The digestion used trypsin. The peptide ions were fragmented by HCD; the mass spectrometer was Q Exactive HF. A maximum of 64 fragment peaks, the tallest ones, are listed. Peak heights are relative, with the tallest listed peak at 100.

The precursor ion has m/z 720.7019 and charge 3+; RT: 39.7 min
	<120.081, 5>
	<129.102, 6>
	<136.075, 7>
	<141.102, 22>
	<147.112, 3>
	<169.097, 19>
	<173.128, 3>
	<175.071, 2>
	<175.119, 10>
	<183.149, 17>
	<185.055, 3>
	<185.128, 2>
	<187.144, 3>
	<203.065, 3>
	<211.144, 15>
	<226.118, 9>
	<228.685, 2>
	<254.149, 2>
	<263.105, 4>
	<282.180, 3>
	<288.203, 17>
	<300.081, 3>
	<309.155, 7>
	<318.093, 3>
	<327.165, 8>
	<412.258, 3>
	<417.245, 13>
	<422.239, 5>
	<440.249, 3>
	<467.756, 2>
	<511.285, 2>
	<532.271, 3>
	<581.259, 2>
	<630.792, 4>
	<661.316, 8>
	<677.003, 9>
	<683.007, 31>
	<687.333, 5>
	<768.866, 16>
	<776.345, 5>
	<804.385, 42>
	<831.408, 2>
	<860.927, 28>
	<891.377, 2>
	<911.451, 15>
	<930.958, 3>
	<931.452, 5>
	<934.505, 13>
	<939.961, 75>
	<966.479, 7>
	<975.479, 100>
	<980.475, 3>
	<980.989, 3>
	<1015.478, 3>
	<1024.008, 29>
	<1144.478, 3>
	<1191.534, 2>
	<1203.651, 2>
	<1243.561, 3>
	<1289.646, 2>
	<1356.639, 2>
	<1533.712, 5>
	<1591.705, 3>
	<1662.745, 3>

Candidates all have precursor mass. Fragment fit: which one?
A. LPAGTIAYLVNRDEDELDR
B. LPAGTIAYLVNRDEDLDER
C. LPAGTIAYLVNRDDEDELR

C, sequence LPAGTIAYLVNRDDEDELR. Matched b and y ions by option: 17 for A, 17 for B and 19 for C.

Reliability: almost certain
Ion assignments: 175.119 is y1, 288.203 is y2, 417.245 is y3, 532.271 is y4, 661.316 is y5, 776.345 is y6, 581.259 is y9(2+), 630.792 is y10(2+), 687.333 is y11(2+), 768.866 is y12(2+), 804.385 is y13(2+), 860.927 is y14(2+), 911.451 is y15(2+), 939.961 is y16(2+), 975.479 is y17(2+), 1024.008 is y18(2+), 683.007 is y18(3+), 211.144 is b2, 282.180 is b3, 440.249 is b5, 1144.478 is y9-17, 1243.561 is y10-17, 1356.639 is y11-17, 930.958 is y16-18(2+), 931.452 is y16-17(2+), 966.479 is y17-18(2+), 422.239 is b5-18, 183.149 is a2, 412.258 is a5, 141.102 is PA-28 internal, 169.097 is PA internal, 185.128 is IA internal, 226.118 is PAG internal, 327.165 is PAGT internal, 511.285 is PAGTIA internal, 136.075 is immonium Y